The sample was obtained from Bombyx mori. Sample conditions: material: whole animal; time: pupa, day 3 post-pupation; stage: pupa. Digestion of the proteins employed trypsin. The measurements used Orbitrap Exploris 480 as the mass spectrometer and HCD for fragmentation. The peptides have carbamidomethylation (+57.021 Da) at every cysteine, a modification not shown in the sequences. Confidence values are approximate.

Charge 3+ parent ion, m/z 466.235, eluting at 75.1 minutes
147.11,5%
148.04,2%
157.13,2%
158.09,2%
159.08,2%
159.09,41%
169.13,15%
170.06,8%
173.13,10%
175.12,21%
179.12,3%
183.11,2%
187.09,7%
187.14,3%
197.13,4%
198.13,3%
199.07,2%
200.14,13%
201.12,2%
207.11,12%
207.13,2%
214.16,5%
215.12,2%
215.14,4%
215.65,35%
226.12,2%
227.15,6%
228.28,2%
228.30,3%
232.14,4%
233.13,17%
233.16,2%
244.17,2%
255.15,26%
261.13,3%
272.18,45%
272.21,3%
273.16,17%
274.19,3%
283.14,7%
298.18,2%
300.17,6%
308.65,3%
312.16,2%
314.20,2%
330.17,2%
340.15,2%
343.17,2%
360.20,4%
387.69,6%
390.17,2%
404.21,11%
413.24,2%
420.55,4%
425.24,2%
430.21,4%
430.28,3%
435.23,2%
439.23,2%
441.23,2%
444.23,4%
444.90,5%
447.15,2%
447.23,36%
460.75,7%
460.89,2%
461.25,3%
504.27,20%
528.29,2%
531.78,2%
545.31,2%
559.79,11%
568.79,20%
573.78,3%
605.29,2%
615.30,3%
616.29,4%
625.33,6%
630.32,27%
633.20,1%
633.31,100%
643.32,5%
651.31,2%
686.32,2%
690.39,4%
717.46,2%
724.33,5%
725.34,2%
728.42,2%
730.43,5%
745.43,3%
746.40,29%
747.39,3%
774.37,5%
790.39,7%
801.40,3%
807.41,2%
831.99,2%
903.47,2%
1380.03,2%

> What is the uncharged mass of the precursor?
The calculation (m/z − 1.00728) × 3 returns 1395.683 Da.

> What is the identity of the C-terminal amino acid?
Arginine (R).

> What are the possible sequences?
M(+15.99)LESLFDDVRR (99%)

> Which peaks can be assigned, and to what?
y_1-NH3 158.09
y_1 175.12
b_2-CH4SO 197.13
y_3-NH3++ 207.13
y_3++ 215.65
a_2 233.13
b_2 261.13
y_4++ 273.16
internal-LES-H2O 312.16
y_2-NH3 314.20
internal-LES 330.17
b_3 390.17
y_6++ 404.21
precursor-CH4SO+++ 444.90
y_7++ 460.75
y_8++ 504.27
y_4-NH3 528.29
y_4 545.31
y_9-H2O++ 559.79
y_9++ 568.79
y_10++ 625.33
y_5-NH3 643.32
y_6-NH3 790.39
y_6 807.41
y_7-NH3 903.47
Probably co-isolated: WLWSQGR (2+), giving y_2 232.14, b_2 300.17, y_3 360.20, y_4 447.23, y_5 633.31, y_6 746.40